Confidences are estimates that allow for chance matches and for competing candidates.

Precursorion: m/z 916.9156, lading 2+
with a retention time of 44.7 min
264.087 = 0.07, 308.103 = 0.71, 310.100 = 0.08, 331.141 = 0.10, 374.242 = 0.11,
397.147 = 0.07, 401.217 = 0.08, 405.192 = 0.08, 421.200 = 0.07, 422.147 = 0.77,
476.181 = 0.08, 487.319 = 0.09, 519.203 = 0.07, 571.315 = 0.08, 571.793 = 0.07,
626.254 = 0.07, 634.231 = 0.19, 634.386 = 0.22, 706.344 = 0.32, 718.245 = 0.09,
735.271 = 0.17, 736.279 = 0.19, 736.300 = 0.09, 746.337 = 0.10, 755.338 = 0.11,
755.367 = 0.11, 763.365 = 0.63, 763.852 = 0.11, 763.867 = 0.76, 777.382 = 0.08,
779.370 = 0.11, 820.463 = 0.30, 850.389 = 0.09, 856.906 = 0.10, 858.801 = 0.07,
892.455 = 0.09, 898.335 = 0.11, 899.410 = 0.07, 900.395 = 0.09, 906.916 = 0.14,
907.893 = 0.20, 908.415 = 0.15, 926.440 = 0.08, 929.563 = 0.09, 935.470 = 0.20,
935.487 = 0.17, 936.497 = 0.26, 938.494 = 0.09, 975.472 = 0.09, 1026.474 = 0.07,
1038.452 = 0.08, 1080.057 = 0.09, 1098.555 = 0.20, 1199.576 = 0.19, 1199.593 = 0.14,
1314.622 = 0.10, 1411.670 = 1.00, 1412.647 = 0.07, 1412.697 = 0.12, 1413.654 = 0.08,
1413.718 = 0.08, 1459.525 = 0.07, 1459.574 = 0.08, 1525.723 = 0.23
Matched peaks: 308.103: b2, 374.242: y4, 422.147: b3, 487.319: y5, 519.203: b4, 634.231: b5, 634.386: y6, 706.344: y13++, 718.245: b6-NH3, 735.271: b6, 763.365: y14++, 763.867: y14++ isotope, 820.463: y8, 898.335: b7, 907.893: precursor-H2O++, 908.415: precursor-NH3++, 935.487: y9, 1098.555: y10, 1199.593: y11, 1314.622: y12, 1411.670: y13, 1459.574: b12, 1525.723: y14
Top hit: FC(+57.02)NPDTYDGEFIGVAK 0.99
Mods: carbamidomethylation on C2
Elemental formula: C82H117N19O27S
Bond coverage: 10 of 15
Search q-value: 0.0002
From protein: MobA-like NTP transferase domain-containing protein (NEF87_004220, A0ABY6HWM5)
Protein's organism: Candidatus Lokiarchaeum
Observed mass: 1831.817 Da
Stretches of unproven order: F1-C2, G9-E10, G13-K16

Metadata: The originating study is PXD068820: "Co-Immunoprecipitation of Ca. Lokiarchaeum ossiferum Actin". Sample origin: Candidatus Lokiarchaeum ossiferum. Sample details: material: formaldehyde-crosslinked cell lysate; treatment: IgG beads (control); extract: immunoprecipitation, on-bead digest. The protein sample was treated with trypsin for digestion. Measurements were performed with timsTOF HT as the instrument.